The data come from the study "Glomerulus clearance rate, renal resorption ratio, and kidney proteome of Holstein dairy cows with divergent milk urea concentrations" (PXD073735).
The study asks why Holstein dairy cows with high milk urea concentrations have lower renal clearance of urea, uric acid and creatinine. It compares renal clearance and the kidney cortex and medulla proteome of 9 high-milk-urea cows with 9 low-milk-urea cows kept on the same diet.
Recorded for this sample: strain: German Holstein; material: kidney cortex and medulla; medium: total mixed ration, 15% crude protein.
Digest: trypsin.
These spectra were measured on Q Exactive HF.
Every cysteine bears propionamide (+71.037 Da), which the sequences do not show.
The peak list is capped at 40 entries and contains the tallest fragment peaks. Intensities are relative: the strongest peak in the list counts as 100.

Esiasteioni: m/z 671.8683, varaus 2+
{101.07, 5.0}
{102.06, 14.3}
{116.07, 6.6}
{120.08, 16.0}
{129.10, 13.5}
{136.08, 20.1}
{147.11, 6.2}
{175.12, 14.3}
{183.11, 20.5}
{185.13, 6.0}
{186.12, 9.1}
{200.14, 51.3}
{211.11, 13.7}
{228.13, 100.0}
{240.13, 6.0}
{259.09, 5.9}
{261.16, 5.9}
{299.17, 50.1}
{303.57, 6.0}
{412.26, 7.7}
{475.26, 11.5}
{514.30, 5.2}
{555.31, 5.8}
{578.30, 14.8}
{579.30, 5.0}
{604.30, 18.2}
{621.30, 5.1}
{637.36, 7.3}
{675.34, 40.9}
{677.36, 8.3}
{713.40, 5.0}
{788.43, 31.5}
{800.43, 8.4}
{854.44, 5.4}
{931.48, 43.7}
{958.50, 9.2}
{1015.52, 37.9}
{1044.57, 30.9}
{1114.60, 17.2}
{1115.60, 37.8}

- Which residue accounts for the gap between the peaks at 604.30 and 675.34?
  The difference is 71.04, which corresponds to alanine (A), residue mass 71.04.

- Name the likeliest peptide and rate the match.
  NLALE[Methyl]LAESNVR (90%)

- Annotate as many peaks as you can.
  102.06 is imm. E; 175.12 is y(1); 185.13 is int. LA; 200.14 is a(2); 211.11 is b(2)-NH3; 228.13 is b(2); 299.17 is b(3); 412.26 is b(4); 475.26 is y(4); 555.31 is b(5); 604.30 is y(5); 675.34 is y(6); 788.43 is y(7); 931.48 is y(8); 1044.57 is y(9); 1115.60 is y(10)

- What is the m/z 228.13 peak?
  m/z 228.13 = b(2); the first 2 residues (NL), charge 1+.